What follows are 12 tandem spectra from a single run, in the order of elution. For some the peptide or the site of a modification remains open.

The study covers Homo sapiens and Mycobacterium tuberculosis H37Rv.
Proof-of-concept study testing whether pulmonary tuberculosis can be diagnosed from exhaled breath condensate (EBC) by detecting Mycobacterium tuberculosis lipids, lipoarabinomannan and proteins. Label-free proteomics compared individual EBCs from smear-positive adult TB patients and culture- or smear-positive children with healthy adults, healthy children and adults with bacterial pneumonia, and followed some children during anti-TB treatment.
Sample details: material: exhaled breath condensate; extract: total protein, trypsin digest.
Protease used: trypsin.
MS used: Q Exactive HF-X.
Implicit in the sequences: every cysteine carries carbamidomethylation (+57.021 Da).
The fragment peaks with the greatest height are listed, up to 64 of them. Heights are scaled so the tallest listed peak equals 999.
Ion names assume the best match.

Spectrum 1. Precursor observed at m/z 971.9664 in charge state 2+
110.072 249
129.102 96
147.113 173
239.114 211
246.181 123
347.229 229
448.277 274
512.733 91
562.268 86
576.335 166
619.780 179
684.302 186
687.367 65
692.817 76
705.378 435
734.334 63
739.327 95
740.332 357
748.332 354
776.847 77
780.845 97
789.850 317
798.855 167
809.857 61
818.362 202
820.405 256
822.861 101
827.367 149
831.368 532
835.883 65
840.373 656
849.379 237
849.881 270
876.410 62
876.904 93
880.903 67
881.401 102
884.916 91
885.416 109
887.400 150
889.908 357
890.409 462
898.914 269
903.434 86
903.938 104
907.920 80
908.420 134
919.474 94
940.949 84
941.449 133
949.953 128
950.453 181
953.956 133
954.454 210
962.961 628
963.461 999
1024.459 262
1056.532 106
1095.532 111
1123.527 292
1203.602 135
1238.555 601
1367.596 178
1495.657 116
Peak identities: 147.113 (y1), 246.181 (y2), 347.229 (y3), 448.277 (y4), 576.335 (y5), 705.378 (y6), 820.405 (y7), 919.474 (y8), 1056.532 (y9), 1203.602 (y10), 903.434 (y15^2+), 239.114 (b2), 740.332 (b6), 887.400 (b7), 1024.459 (b8), 512.733 (b8^2+), 1123.527 (b9), 562.268 (b9^2+), 1238.555 (b10), 619.780 (b10^2+), 1367.596 (b11), 684.302 (b11^2+), 1495.657 (b12), 748.332 (b12^2+), 798.855 (b13^2+), 849.379 (b14^2+), 898.914 (b15^2+), 129.102 (y1-H2O), 687.367 (y6-H2O), 739.327 (b12-H2O^2+), 789.850 (b13-H2O^2+), 840.373 (b14-H2O^2+), 889.908 (b15-H2O^2+), 1095.532 (a9), 962.961 (parent-H2O^2+), 963.461 (parent-NH3^2+), 110.072 (immonium H), 849.881 (b14^2+ M+1), 890.409 (b15-H2O^2+ M+1), 903.938 (y15^2+ M+1)
Top hit: HTTERDFHVDEQTTVK
Match probability: 99%
Source protein: Alpha-1-antiproteinase (SERPINA1, P34955)
Residues: 224-239
Stretches of unproven order: T3-D6

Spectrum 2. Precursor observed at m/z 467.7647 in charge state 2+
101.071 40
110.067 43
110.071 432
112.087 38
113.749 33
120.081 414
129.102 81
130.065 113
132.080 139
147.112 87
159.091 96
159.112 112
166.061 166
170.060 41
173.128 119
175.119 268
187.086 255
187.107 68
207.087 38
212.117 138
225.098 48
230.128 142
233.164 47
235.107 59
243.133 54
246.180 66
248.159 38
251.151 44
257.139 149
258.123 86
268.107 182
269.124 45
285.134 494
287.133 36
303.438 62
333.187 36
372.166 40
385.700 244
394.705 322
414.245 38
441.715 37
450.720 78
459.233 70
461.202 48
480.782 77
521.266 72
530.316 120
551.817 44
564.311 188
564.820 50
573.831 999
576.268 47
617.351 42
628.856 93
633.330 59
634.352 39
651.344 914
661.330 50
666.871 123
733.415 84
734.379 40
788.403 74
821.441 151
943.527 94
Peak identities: none made
Top hit: no peptide assigned

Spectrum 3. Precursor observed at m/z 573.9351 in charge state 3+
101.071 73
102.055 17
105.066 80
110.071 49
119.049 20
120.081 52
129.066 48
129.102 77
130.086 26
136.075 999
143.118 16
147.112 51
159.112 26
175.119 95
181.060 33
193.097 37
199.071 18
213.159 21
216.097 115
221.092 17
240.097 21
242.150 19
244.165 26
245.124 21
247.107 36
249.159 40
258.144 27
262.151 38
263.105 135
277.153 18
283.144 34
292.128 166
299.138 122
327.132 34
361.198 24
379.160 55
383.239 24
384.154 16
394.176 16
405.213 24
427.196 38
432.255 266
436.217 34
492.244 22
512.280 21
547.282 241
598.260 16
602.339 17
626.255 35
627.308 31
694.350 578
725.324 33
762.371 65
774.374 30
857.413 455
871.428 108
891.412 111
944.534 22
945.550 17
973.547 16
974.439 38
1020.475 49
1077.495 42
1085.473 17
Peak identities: none made
Top hit: none found
Part of the spectrum fits: AGYYFDGISR (2+, m/z 574.77): 129.066 (b2), 175.119 (y1), 262.151 (y2), 292.128 (b3), 432.255 (y4), 547.282 (y5), 694.350 (y6), 857.413 (y7), 1020.475 (y8), 1077.495 (y9)

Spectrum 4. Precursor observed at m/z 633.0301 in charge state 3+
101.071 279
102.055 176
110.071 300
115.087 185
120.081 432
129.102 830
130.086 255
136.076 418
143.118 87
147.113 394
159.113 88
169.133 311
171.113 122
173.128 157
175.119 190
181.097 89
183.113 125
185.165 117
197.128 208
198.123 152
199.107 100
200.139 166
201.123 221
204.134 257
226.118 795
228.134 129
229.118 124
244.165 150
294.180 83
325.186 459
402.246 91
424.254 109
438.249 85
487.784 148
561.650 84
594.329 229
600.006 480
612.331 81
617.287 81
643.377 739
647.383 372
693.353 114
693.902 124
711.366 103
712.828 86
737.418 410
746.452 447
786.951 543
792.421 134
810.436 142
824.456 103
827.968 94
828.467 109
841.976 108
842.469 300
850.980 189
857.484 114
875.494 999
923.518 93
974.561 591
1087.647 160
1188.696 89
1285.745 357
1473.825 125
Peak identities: 147.113 (y1), 204.134 (y2), 159.113 (y3^2+), 647.383 (y6), 746.452 (y7), 875.494 (y8), 438.249 (y8^2+), 974.561 (y9), 487.784 (y9^2+), 1087.647 (y10), 1188.696 (y11), 1285.745 (y12), 643.377 (y12^2+), 693.902 (y13^2+), 1473.825 (y14), 737.418 (y14^2+), 786.951 (y15^2+), 850.980 (y16^2+), 600.006 (y17^3+), 197.128 (b2), 325.186 (b3), 424.254 (b4), 612.331 (b6), 810.436 (b8), 923.518 (b9), 129.102 (y1-H2O), 130.086 (y1-NH3), 857.484 (y8-H2O), 841.976 (y16-H2O^2+), 842.469 (y16-NH3^2+), 594.329 (b6-H2O), 792.421 (b8-H2O), 169.133 (a2), 143.118 (internal LG-CO), 171.113 (internal LG), 173.128 (internal SL-CO), 181.097 (internal TP-H2O), 183.113 (internal SL-H2O), 198.123 (internal PQ-CO), 199.107 (internal TP), 200.139 (internal QV-CO), 201.123 (internal SL), 226.118 (internal PQ), 228.134 (internal QV), 229.118 (internal VE), 101.071 (immonium Q), 102.055 (immonium E)
Top hit: VPQVSTPTLVEVSRSLGK
Match probability: 99%
Source protein: Albumin (ALB, P02769)
Residues: 438-455
Stretches of unproven order: S13-S15

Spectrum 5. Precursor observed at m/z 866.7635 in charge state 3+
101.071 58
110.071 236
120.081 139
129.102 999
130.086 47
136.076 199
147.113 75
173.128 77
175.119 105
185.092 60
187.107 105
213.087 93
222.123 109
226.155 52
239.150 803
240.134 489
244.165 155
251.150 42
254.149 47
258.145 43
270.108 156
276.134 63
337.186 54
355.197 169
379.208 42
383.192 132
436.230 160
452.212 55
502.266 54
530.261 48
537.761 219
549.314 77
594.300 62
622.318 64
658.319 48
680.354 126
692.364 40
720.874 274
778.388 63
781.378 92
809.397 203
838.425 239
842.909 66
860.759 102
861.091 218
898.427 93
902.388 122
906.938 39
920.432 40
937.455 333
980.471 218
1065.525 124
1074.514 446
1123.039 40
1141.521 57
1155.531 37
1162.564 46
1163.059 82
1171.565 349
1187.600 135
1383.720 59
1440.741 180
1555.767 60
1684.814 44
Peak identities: 175.119 (y1), 379.208 (y3), 436.230 (y4), 549.314 (y5), 680.354 (y6), 809.397 (y7), 937.455 (y8), 1074.514 (y9), 537.761 (y9^2+), 1187.600 (y10), 594.300 (y10^2+), 1383.720 (y12), 692.364 (y12^2+), 1440.741 (y13), 720.874 (y13^2+), 1555.767 (y14), 778.388 (y14^2+), 1684.814 (y15), 842.909 (y15^2+), 906.938 (y16^2+), 980.471 (y17^2+), 1065.525 (y19^2+), 1123.039 (y20^2+), 1171.565 (y21^2+), 781.378 (y21^3+), 920.432 (y8-NH3), 898.427 (y16-NH3^2+), 1162.564 (y21-H2O^2+), 1163.059 (y21-NH3^2+), 239.150 (b2-H2O), 240.134 (b2-NH3), 120.081 (b2-H2O^2+), 337.186 (b3-NH3), 452.212 (b4-NH3), 622.318 (b6-NH3), 1141.521 (b10-NH3), 101.071 (a1), 860.759 (parent-H2O^3+), 861.091 (parent-NH3^3+), 185.092 (internal PD-CO), 213.087 (internal PD), 226.155 (internal KP), 251.150 (internal IH), 254.149 (internal GPV), 270.108 (internal PDG), 276.134 (internal FQ), 383.192 (internal PDGI), 530.261 (internal PDGIF), 658.319 (internal PDGIFQ), 110.071 (immonium H)
Top hit: QKPDGIFQEDGPVIHQEMIGGFR
Match probability: 99%
Source protein: Complement C3 (C3, Q2UVX4)
Residues: 1111-1133
Stretches of unproven order: Q1-K2, G5-I6, P12-V13, G21-F22

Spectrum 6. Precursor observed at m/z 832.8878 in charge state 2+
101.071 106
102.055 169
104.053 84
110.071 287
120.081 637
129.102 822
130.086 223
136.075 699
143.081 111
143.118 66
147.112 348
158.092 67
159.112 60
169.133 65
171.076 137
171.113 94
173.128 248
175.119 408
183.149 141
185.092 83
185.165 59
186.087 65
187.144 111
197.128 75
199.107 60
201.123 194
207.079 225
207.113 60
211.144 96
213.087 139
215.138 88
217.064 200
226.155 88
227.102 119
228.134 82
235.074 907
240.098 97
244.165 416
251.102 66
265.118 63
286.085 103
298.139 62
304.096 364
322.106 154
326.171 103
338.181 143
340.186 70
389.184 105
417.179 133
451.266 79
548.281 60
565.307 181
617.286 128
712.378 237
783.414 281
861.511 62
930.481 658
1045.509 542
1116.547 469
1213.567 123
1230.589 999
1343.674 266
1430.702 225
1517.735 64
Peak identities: 175.119 (y1), 338.181 (y2), 451.266 (y3), 565.307 (y4), 712.378 (y5), 783.414 (y6), 930.481 (y7), 1045.509 (y8), 1116.547 (y9), 1230.589 (y10), 1343.674 (y11), 1430.702 (y12), 1517.735 (y13), 235.074 (b2), 322.106 (b3), 158.092 (y1-NH3), 548.281 (y4-NH3), 1213.567 (y10-NH3), 171.076 (b2-CH4SO), 217.064 (b2-H2O), 304.096 (b3-H2O), 417.179 (b4-H2O), 207.079 (a2), 173.128 (internal SI-CO), 186.087 (internal NA), 201.123 (internal SI), 228.134 (internal IN), 104.053 (immonium M), 120.081 (immonium F), 136.075 (immonium Y)
Top hit: M[Oxidation]SSINADFAFNLYR
Match probability: 99%
Source protein: Thyroxine-binding globulin (SERPINA7, P05543)
Residues: 42-55
Stretches of unproven order: none

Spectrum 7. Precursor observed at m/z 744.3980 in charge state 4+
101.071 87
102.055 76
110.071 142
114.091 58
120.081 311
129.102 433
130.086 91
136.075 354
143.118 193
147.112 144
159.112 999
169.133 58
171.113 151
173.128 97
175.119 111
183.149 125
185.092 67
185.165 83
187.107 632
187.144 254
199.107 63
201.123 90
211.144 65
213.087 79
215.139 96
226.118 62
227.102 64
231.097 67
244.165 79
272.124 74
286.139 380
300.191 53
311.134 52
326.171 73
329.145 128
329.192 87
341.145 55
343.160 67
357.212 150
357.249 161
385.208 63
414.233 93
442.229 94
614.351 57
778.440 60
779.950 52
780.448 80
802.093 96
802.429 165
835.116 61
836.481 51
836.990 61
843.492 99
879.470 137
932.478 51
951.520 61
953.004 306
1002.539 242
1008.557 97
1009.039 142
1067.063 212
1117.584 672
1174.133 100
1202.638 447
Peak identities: 147.112 (y1), 357.249 (y3), 614.351 (y5), 843.492 (y7), 778.440 (y14^2+), 879.470 (y16^2+), 953.004 (y17^2+), 1002.539 (y18^2+), 1067.063 (y19^2+), 1117.584 (y20^2+), 1174.133 (y21^2+), 1202.638 (y22^2+), 802.093 (y22^3+), 835.116 (y23^3+), 187.107 (b2), 300.191 (b3), 357.212 (b4), 129.102 (y1-H2O), 130.086 (y1-NH3), 159.112 (a2), 143.118 (internal LG-CO), 171.113 (internal LG), 173.128 (internal LS-CO), 183.149 (internal PL-CO), 187.144 (internal IT-CO), 201.123 (internal LS), 211.144 (internal PL), 213.087 (internal TE-H2O), 215.139 (internal IT), 226.118 (internal QP), 231.097 (internal TE), 272.124 (internal GDV), 286.139 (internal LGD), 329.145 (internal GDVG), 385.208 (internal VLGD), 101.071 (immonium Q), 102.055 (immonium E), 120.081 (immonium F), 802.429 (y22^3+ M+1)
Top hit: SVLGDVGITEVFSDRADLSGITKEQPLK
Match probability: 99%
Source protein: Alpha-1-antiproteinase (SERPINA1, P34955)
Residues: 323-350
Stretches of unproven order: S1-V2, S13-D14, R15-I21, T22-K23, E24-Q25, P26-L27

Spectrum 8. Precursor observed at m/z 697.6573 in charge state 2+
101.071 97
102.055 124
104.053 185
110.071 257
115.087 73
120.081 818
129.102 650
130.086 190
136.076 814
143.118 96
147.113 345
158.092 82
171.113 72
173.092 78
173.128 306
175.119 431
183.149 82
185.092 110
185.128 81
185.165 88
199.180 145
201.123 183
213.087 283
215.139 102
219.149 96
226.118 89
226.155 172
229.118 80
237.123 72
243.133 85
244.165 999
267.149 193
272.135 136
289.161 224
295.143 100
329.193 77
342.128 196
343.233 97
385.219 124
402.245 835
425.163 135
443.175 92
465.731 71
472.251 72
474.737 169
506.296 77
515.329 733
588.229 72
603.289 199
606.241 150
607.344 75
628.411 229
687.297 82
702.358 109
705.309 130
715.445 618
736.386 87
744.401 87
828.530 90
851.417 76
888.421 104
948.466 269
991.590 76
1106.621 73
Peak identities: none made
Top hit: no reliable match

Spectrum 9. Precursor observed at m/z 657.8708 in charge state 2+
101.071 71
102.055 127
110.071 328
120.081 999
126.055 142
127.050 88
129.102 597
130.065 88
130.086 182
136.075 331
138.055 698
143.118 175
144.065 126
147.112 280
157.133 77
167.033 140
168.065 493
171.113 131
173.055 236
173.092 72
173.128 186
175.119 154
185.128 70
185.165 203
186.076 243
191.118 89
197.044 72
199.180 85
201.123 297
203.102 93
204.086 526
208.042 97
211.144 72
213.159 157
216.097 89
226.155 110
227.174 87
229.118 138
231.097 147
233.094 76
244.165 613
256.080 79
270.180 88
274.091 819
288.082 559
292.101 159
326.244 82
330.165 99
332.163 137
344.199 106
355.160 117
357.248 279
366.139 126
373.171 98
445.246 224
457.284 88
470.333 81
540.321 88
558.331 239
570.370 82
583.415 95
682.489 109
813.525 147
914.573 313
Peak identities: 147.112 (y1), 244.165 (y2), 357.248 (y3), 470.333 (y4), 583.415 (y5), 682.489 (y6), 813.525 (y7), 914.573 (y8), 173.055 (b2), 288.082 (b3), 129.102 (y1-H2O), 130.086 (y1-NH3), 226.155 (y2-H2O), 326.244 (internal VLI), 330.165 (internal DIT), 332.163 (internal TMV), 344.199 (internal MVL), 445.246 (internal ITMV), 457.284 (internal MVLI)
Top hit: GDDITMVLILPK
Match probability: 99%
Stretches of unproven order: G1-D2

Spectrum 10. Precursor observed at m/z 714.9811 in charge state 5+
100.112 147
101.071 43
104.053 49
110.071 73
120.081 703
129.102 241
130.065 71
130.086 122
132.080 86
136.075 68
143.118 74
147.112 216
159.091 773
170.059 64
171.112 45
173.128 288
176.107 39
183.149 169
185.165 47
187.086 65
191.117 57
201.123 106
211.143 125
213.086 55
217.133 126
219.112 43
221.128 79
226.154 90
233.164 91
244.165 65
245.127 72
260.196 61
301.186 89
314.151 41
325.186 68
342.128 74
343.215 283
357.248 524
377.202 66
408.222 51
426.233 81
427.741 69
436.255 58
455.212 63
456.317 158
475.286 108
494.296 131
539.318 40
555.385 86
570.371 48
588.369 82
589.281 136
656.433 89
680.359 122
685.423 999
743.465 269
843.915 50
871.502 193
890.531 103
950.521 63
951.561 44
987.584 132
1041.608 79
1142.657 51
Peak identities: none made
Top hit: not identified

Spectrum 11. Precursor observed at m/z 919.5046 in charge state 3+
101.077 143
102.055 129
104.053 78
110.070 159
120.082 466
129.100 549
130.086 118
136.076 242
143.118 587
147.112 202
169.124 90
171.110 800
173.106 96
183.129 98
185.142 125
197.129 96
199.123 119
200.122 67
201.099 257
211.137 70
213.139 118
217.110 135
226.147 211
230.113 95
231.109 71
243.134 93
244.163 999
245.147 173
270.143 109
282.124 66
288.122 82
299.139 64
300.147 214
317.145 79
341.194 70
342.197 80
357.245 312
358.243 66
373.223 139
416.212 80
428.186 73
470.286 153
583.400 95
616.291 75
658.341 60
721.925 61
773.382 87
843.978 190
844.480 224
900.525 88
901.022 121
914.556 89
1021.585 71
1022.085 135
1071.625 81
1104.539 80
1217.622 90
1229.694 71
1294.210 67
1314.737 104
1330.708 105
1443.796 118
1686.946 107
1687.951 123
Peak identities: 147.112 (y1), 244.163 (y2), 357.245 (y3), 914.556 (y8), 1314.737 (y12), 721.925 (y13^2+), 1686.946 (y15), 843.978 (y15^2+), 900.525 (y16^2+), 1021.585 (y18^2+), 171.110 (b2), 616.291 (b6), 130.086 (y1-NH3), 143.118 (a2), 230.113 (internal TQ), 243.134 (internal LE), 317.145 (internal STQ), 373.223 (internal PFK), 416.212 (internal STQV), 102.055 (immonium E), 104.053 (immonium M), 120.082 (immonium F), 844.480 (y15^2+ M+1), 901.022 (y16^2+ M+1), 1022.085 (y18^2+ M+1), 1687.951 (y15 M+1)
Top hit: VAESTQVLELPFKGDDITMVLILPK
Match probability: 90%
Source protein: Antithrombin-III (SERPINC1, P41361)
Residues: 296-320
Stretches of unproven order: V1-A2, E3-Q6, L8-E9, P11-F12, G14-I17, T18-I22

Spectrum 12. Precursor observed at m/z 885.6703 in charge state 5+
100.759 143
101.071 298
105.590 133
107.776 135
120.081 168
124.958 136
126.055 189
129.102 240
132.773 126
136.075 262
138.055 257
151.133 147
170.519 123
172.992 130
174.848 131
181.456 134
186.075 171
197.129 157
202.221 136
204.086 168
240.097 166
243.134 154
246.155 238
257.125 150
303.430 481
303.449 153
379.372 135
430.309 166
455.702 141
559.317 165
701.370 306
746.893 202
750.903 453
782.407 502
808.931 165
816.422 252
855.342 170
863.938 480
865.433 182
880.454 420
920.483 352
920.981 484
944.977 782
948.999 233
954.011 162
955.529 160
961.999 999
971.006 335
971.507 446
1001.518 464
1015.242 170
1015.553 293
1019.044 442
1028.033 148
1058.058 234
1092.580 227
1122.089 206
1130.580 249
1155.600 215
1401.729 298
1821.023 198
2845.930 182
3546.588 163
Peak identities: 246.155 (y2), 559.317 (y5), 1015.553 (y9), 1130.580 (y10), 1401.729 (y13), 701.370 (y13^2+), 750.903 (y14^2+), 816.422 (y15^2+), 880.454 (y16^2+), 944.977 (y17^2+), 1001.518 (y18^2+), 1058.058 (y19^2+), 1122.089 (y20^2+), 746.893 (b11^2+), 782.407 (b12^2+), 863.938 (b13^2+), 920.483 (b14^2+), 971.006 (b15^2+), 1155.600 (b18^2+), 961.999 (b15-H2O^2+), 1019.044 (b16-NH3^2+), 243.134 (internal IE), 257.125 (internal QQ), 101.071 (immonium Q), 120.081 (immonium F), 136.075 (immonium Y), 920.981 (b14^2+ M+1), 971.507 (b15^2+ M+1)
Top hit: YIFHSFIERLWAYLTIQQLLEQMVSALDAEKQALEAR
Match probability: 90%
Source protein: Inter-alpha-trypsin inhibitor heavy chain H4 (ITIH4, Q3T052)
Residues: 539-575
Stretches of unproven order: Y1-W11, I16-Q17, S25-L27, A29-Q32, A33-E35, A36-R37